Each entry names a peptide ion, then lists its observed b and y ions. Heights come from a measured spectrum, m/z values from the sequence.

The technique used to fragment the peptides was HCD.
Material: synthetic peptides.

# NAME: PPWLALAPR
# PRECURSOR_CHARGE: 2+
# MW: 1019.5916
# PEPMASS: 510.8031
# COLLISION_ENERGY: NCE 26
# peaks
- 462.277 | 100 <y8 2+>
- 527.330 | 32 <y5>
- 640.414 | 24 <y6>
- 923.546 | 21 <y8>
- 826.493 | 19 <y7>
- 456.293 | 12 <y4>
- 494.276 | 9 <b4>
- 343.209 | 7 <y3>
- 413.750 | 7 <y7 2+>
- 272.172 | 6 <y2>
- 381.192 | 6 <b3>
- 195.113 | 5 <b2>
- 749.434 | 5 <b7>
- 565.313 | 4 <b5>
- 678.397 | 3 <b6>
- 175.119 | 2 <y1>
END

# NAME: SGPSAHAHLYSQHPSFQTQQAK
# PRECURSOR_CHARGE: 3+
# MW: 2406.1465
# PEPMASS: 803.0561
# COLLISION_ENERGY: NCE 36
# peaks
- 1034.526 | 100 <y9>
- 858.422 | 52 <b9>
- 1236.576 | 38 <b12>
- 147.113 | 37 <y1>
- 745.338 | 36 <b8>
- 218.150 | 34 <y2>
- 937.474 | 28 <y8>
- 608.279 | 27 <b7>
- 575.315 | 24 <y5>
- 1021.485 | 23 <b10>
- 1373.635 | 21 <b13>
- 242.114 | 20 <b3>
- 850.442 | 20 <y7>
- 687.321 | 19 <b13 2+>
- 373.172 | 15 <b8 2+>
- 537.242 | 15 <b6>
- 346.208 | 14 <y3>
- 703.373 | 14 <y6>
- 554.762 | 13 <b11 2+>
- 517.767 | 12 <y9 2+>
END

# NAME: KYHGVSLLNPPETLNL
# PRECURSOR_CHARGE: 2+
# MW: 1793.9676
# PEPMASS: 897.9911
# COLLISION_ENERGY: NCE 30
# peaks
- 783.425 | 100 <y7>
- 1012.557 | 94 <b9>
- 898.515 | 51 <b8>
- 246.145 | 16 <y2>
- 718.880 | 16 <b13 2+>
- 775.422 | 15 <b14 2+>
- 585.314 | 13 <b5>
- 832.444 | 13 <b15 2+>
- 785.430 | 11 <b7>
- 555.309 | 9 <b10 2+>
- 686.372 | 9 <y6>
- 429.224 | 8 <b3>
- 668.356 | 8 <b12 2+>
- 1109.610 | 8 <b10>
- 672.346 | 5 <b6>
- 506.782 | 4 <b9 2+>
- 1335.706 | 4 <b12>
- 292.166 | 3 <b2>
- 359.229 | 3 <y3>
- 603.835 | 3 <b11 2+>
- 460.277 | 2 <y4>
- 486.246 | 2 <b4>
- 752.412 | 2 <y14 2+>
- 1436.753 | 1 <b13>
END

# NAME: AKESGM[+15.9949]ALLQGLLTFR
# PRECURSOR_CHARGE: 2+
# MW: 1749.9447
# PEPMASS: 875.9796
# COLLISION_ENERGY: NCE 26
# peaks
- 947.567 | 100 <y8>
- 834.483 | 82 <y7>
- 706.425 | 81 <y6>
- 1060.651 | 52 <y9>
- 917.476 | 46 <b9>
- 423.235 | 45 <y3>
- 804.392 | 41 <b8>
- 200.139 | 40 <b2>
- 329.182 | 38 <b3>
- 536.319 | 37 <y4>
- 1422.777 | 35 <y13>
- 1045.535 | 28 <b10>
- 1551.820 | 23 <y14>
- 691.308 | 22 <b7>
- 840.461 | 22 <y15 2+>
- 1215.640 | 19 <b12>
- 1335.745 | 19 <y12>
- 175.119 | 18 <y1>
- 322.187 | 18 <y2>
- 416.214 | 18 <b4>
- 776.414 | 17 <y14 2+>
- 1328.724 | 15 <b13>
- 473.235 | 13 <b5>
- 620.271 | 13 <b6>
- 1278.724 | 12 <y11>
- 649.403 | 6 <y5>
- 1429.772 | 4 <b14>
END

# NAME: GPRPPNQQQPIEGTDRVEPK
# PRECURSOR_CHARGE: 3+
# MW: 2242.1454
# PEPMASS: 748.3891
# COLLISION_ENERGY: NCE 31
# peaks
- 1240.653 | 100 <y11>
- 1000.501 | 82 <b18 2+>
- 244.166 | 66 <y2>
- 502.257 | 51 <b9 2+>
- 1003.507 | 48 <b9>
- 620.830 | 43 <y11 2+>
- 438.228 | 40 <b8 2+>
- 1030.516 | 40 <y9>
- 875.448 | 39 <b8>
- 901.474 | 34 <y8>
- 747.390 | 27 <b7>
- 311.183 | 25 <b3>
- 619.331 | 24 <b6>
- 374.198 | 18 <b7 2+>
- 550.783 | 18 <b10 2+>
- 1143.600 | 12 <y10>
- 966.992 | 9 <y17 2+>
- 147.113 | 6 <y1>
- 451.241 | 6 <y8 2+>
- 628.378 | 6 <y5>
- 844.452 | 6 <y7>
- 1368.712 | 6 <y12>
- 314.692 | 4 <y5 2+>
- 607.325 | 4 <b11 2+>
- 886.445 | 4 <b16 2+>
- 1615.782 | 4 <b15>
- 515.762 | 3 <y9 2+>
- 671.847 | 3 <b12 2+>
- 1342.686 | 3 <b12>
END

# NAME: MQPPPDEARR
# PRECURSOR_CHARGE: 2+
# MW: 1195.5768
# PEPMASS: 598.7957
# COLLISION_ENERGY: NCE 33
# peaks
- 469.246 | 100 <y8 2+>
- 937.485 | 20 <y8>
- 260.106 | 17 <b2>
- 420.720 | 16 <y7 2+>
- 175.119 | 14 <y1>
- 840.432 | 9 <y7>
- 531.300 | 6 <y4>
- 743.379 | 5 <y6>
- 402.257 | 4 <y3>
- 372.193 | 3 <y6 2+>
- 1022.472 | 2 <b9>
END

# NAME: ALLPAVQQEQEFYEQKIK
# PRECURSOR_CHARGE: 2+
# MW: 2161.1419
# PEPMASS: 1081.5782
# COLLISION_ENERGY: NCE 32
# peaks
- 932.976 | 100 <y15 2+>
- 185.128 | 69 <b2>
- 1341.668 | 22 <y10>
- 645.393 | 20 <y5>
- 955.525 | 20 <y7>
- 298.213 | 19 <b3>
- 516.350 | 19 <y4>
- 1469.727 | 19 <y11>
- 1597.786 | 19 <y12>
- 989.518 | 18 <y16 2+>
- 1864.944 | 17 <y15>
- 388.292 | 16 <y3>
- 808.456 | 16 <y6>
- 1212.626 | 16 <y9>
- 848.931 | 15 <y13 2+>
- 1084.567 | 14 <y8>
- 260.197 | 13 <y2>
- 466.302 | 12 <b5>
- 565.371 | 12 <b6>
- 1696.854 | 8 <y13>
- 147.113 | 6 <y1>
- 395.265 | 6 <b4>
- 799.396 | 6 <y12 2+>
- 884.449 | 6 <y14 2+>
- 1767.891 | 4 <y14>
- 735.367 | 3 <y11 2+>
- 671.338 | 2 <y10 2+>
- 693.429 | 2 <b7>
- 821.488 | 2 <b8>
- 950.531 | 2 <b9>
- 1207.632 | 1 <b11>
END

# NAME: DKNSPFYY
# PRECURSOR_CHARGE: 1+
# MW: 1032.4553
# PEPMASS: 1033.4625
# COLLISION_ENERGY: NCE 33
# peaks
- 589.266 | 100 <y4>
- 345.145 | 97 <y2>
- 358.172 | 61 <b3>
- 445.204 | 61 <b4>
- 244.129 | 31 <b2>
- 852.389 | 25 <b7>
- 676.298 | 23 <y5>
- 689.325 | 17 <b6>
- 492.213 | 11 <y3>
- 542.257 | 8 <b5>
- 918.436 | 6 <y7>
- 182.081 | 4 <y1>
- 790.341 | 4 <y6>
END

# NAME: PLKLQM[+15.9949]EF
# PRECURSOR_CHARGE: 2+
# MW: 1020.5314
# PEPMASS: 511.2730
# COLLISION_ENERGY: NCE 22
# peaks
- 428.733 | 100 <b7 2+>
- 811.402 | 58 <y6>
- 166.086 | 57 <y1>
- 924.486 | 30 <y7>
- 211.144 | 24 <b2>
- 856.460 | 24 <b7>
- 727.417 | 21 <b6>
- 442.164 | 19 <y3>
- 339.239 | 15 <b3>
- 683.307 | 15 <y5>
- 580.382 | 13 <b5>
- 452.323 | 10 <b4>
- 295.129 | 7 <y2>
- 364.212 | 6 <b6 2+>
- 570.223 | 6 <y4>
END

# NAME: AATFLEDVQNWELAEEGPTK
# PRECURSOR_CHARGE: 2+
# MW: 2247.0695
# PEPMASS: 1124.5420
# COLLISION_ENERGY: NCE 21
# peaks
- 1401.664 | 100 <y12>
- 1273.606 | 66 <y11>
- 1615.760 | 53 <y14>
- 1744.802 | 52 <y15>
- 731.357 | 50 <y7>
- 660.320 | 46 <y6>
- 402.235 | 44 <y4>
- 847.420 | 44 <b8>
- 973.484 | 42 <y9>
- 1159.563 | 39 <y10>
- 844.441 | 38 <y8>
- 1500.733 | 30 <y13>
- 531.277 | 29 <y5>
- 975.478 | 28 <b9>
- 504.282 | 26 <b5>
- 1275.600 | 24 <b11>
- 1053.505 | 22 <y18 2+>
- 1517.727 | 21 <b13>
- 633.324 | 20 <b6>
- 748.351 | 20 <b7>
- 1002.981 | 17 <y17 2+>
- 1404.643 | 17 <b12>
- 1857.886 | 16 <y16>
- 345.213 | 14 <y3>
- 1089.521 | 14 <b10>
- 1588.764 | 13 <b14>
- 1846.849 | 13 <b16>
- 929.447 | 12 <y16 2+>
- 391.198 | 9 <b4>
- 147.113 | 4 <y1>
END

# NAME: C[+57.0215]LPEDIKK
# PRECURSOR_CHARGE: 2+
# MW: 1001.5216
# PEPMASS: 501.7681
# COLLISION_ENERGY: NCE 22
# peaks
- 729.414 | 100 <y6>
- 274.122 | 41 <b2>
- 365.211 | 6 <y6 2+>
- 147.113 | 4 <y1>
- 388.292 | 2 <y3>
- 632.361 | 1 <y5>
END

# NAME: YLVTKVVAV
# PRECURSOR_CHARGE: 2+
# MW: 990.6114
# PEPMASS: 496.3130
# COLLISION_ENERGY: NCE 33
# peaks
- 277.155 | 100 <b2>
- 715.471 | 42 <y7>
- 616.403 | 41 <y6>
- 189.123 | 36 <y2>
- 118.086 | 35 <y1>
- 515.355 | 18 <y5>
- 704.434 | 18 <b6>
- 376.223 | 9 <b3>
- 803.503 | 9 <b7>
- 477.271 | 7 <b4>
- 828.555 | 6 <y8>
- 605.366 | 5 <b5>
- 874.540 | 4 <b8>
- 288.192 | 3 <y3>
- 387.260 | 3 <y4>
END